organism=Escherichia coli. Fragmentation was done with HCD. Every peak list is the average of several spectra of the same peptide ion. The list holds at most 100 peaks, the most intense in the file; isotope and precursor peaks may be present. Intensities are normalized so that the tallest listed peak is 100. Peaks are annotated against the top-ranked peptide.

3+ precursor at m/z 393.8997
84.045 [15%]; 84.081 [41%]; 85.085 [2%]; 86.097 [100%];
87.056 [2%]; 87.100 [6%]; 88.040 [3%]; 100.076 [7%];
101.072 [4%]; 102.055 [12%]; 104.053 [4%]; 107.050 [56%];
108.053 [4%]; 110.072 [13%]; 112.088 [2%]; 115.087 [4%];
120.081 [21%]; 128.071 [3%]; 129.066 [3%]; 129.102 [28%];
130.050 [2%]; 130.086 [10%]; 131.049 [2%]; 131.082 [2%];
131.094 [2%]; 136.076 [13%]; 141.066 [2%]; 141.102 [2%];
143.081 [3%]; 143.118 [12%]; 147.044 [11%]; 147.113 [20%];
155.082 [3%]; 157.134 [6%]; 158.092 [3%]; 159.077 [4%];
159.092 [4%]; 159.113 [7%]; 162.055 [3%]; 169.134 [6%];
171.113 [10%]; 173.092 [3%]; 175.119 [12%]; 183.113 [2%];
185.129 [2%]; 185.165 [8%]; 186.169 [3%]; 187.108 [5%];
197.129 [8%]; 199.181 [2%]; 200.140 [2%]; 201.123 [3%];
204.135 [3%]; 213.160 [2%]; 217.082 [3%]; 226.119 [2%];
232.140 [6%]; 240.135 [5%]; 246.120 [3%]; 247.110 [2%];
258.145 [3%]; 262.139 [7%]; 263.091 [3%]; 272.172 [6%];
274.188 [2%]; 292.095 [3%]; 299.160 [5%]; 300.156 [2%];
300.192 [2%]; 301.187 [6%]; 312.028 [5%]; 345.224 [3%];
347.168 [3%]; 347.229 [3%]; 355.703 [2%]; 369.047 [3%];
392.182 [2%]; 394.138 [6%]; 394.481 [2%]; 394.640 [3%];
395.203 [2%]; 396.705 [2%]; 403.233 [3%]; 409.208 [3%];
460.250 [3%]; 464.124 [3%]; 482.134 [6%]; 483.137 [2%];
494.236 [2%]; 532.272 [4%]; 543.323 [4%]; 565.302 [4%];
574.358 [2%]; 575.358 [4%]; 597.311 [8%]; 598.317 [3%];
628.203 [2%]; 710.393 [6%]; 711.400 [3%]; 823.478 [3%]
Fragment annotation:
imm. L/I 86.097
imm. L/I 13C 87.100
imm. D 88.040
imm. H 110.072
imm. R-NH3 112.088
a2+ 143.118
y1-NH3+ 158.092
b2+ 171.113
y1+ 175.119
b3-H2O+ 240.135
b3+ 258.145
y5++ 299.160
internal SVI 300.192
y3+ 345.224
y6++ 355.703
y4+ 460.250
y5+ 597.311
y5+ 13C 598.317
y6+ 710.393
y6+ 13C 711.400
y7+ 823.478
Peptide: VASVIIHDVAR
Estimated confidence: high
Other possibilities: n/a
Molecular formula: C52H90N16O15
Calculated monoisotopic mass: 1178.6772 Da
Bonds covered: 8 of 10
From protein: Sulfoquinovose isomerase (yihS, P32140)